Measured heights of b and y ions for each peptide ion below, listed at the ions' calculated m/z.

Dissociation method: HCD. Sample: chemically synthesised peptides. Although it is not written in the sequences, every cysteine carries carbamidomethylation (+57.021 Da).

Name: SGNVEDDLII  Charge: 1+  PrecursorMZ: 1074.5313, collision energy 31
145.061 4 b2
245.186 6 y2
259.104 99 b3
358.172 86 b4
487.215 56 b5
602.242 48 b6
717.269 95 b7
830.353 100 b8
943.437 17 b9

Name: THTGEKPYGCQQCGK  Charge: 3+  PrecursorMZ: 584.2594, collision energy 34
147.113 8 y1
204.134 15 y2
239.114 100 b2
340.162 9 b3
364.165 19 y3
397.183 2 b4
492.223 6 y4
500.702 2 y8^2+
526.226 6 b5
549.229 17 y9^2+
566.248 3 b10^2+
613.276 14 y10^2+
620.282 6 y5
630.277 3 b11^2+
654.321 5 b6
677.798 3 y11^2+
694.307 2 b12^2+
706.308 18 y12^2+
756.832 55 y13^2+
780.313 8 y6
825.362 3 y14^2+
837.334 34 y7
1000.398 16 y8
1097.450 65 y9
1131.489 2 b10

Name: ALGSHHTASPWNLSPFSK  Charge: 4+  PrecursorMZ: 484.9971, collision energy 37
147.113 14 y1
185.128 20 b2
234.145 62 y2
239.637 14 y4^2+
242.150 2 b3
352.677 2 b7^2+
381.213 31 y3
431.712 21 b9^2+
466.241 8 b5
478.266 100 y4
480.238 11 b10^2+
565.298 44 y5
573.278 11 b11^2+
603.300 12 b6
630.299 13 b12^2+
678.382 9 y6
704.347 7 b7
775.385 16 b8
792.425 8 y7
862.417 29 b9
978.504 2 y8
1145.549 2 b11

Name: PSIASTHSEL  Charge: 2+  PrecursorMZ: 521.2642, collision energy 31
132.102 7 y1
185.092 85 b2
298.176 23 b3
347.680 16 b7^2+
348.177 12 y3
369.213 14 b4
391.196 16 b8^2+
455.717 32 b9^2+
485.235 44 y4
586.283 15 y5
673.315 43 y6
744.352 74 y7
857.436 48 y8
944.468 100 y9

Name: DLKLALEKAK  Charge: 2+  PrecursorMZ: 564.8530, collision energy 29
147.113 27 y1
218.150 21 y2
229.118 12 b2
346.245 17 y3
357.213 15 b3
386.750 1 y7^2+
450.797 100 y8^2+
470.297 41 b4
475.287 14 y4
491.800 8 b9^2+
507.340 97 y9^2+
541.334 15 b5
588.372 28 y5
654.419 8 b6
659.409 82 y6
772.493 100 y7
783.461 9 b7
900.588 20 y8
911.556 7 b8
982.593 9 b9

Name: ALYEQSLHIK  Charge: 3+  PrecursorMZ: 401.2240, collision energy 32
147.113 58 y1
185.128 67 b2
199.132 2 y3^2+
260.197 55 y2
299.190 5 y5^2+
348.192 2 b3
363.219 3 y6^2+
397.256 100 y3
509.272 10 y8^2+
510.340 34 y4
528.280 4 b9^2+
597.372 92 y5
725.430 93 y6
854.473 81 y7
1017.536 8 y8

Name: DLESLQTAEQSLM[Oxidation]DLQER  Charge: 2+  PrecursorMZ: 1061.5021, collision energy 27
175.119 17 y1
229.118 29 b2
304.162 33 y2
358.161 31 b3
432.220 53 y3
445.193 38 b4
545.304 25 y4
558.277 27 b5
660.331 40 y5
668.314 8 y11^2+
686.336 18 b6
718.838 3 y12^2+
782.867 11 y13^2+
787.383 30 b7
807.367 44 y6
839.409 9 y14^2+
858.420 16 b8
882.925 6 y15^2+
920.451 30 y7
947.447 4 y16^2+
987.463 15 b9
1007.483 86 y8
1115.521 8 b10
1135.541 61 y9
1202.554 6 b11
1264.584 95 y10
1315.638 2 b12
1335.621 76 y11
1436.669 100 y12
1462.673 1 b13
1564.727 54 y13
1577.700 2 b14
1677.811 7 y14
1690.784 2 b15
1764.843 6 y15